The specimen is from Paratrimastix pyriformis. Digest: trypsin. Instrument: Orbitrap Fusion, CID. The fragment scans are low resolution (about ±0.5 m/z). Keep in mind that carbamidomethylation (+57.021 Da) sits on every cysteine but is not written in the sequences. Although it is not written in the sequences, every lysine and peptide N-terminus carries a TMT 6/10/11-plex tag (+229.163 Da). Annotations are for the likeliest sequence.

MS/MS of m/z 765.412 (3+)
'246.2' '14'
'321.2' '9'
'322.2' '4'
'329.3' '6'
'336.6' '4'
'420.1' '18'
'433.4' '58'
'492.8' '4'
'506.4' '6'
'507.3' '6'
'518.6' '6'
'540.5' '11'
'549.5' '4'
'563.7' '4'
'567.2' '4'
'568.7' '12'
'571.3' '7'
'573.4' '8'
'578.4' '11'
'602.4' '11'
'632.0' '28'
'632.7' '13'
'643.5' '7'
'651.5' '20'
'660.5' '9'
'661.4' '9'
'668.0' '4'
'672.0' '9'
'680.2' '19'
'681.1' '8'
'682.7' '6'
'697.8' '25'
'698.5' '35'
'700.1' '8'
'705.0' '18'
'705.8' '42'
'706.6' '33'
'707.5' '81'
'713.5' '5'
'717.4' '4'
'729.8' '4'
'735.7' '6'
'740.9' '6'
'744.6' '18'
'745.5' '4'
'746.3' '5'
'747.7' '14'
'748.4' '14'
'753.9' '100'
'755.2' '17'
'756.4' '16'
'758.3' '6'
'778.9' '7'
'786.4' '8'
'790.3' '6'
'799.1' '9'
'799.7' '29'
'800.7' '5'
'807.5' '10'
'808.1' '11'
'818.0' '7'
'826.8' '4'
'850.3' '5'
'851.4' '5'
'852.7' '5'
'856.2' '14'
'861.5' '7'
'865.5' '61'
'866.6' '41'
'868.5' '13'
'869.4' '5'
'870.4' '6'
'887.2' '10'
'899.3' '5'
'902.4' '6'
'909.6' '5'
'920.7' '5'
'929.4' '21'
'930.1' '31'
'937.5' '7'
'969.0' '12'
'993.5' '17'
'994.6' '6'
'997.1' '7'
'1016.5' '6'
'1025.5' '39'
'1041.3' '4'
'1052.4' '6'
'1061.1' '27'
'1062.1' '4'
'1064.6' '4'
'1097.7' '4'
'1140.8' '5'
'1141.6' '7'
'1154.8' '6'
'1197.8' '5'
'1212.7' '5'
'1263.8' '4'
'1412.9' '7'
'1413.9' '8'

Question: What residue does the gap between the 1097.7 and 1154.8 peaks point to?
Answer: The gap equals 57.1 and corresponds to glycine (G), which has a residue mass of 57.0.

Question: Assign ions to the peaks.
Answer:
  246.2 y2 +AR
  573.4 y5 +DVL
  660.5 y6 +S
  807.5 y7 +F
  993.5 y8 +W
  1197.8 y10 +GF
  755.2 y13++ +PTL
  329.3 b1 +V
  602.4 b3 +SW
  786.4 b5 +PS
  1097.7 b8 +PTL
  1154.8 b9 +G
  651.5 b10++ +F
  744.6 b11++ +W
  818.0 b12++ +F
  861.5 b13++ +S
  969.0 b15++ +DV
  1025.5 b16++ +L
  865.5 b6-H2O
  866.6 b6-H2O isotope
  994.6 y8 isotope

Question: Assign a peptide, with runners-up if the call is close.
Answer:
#1 VSWPSPTLGFWFSDVLAR - very strong

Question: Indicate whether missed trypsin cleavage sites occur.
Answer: No, none.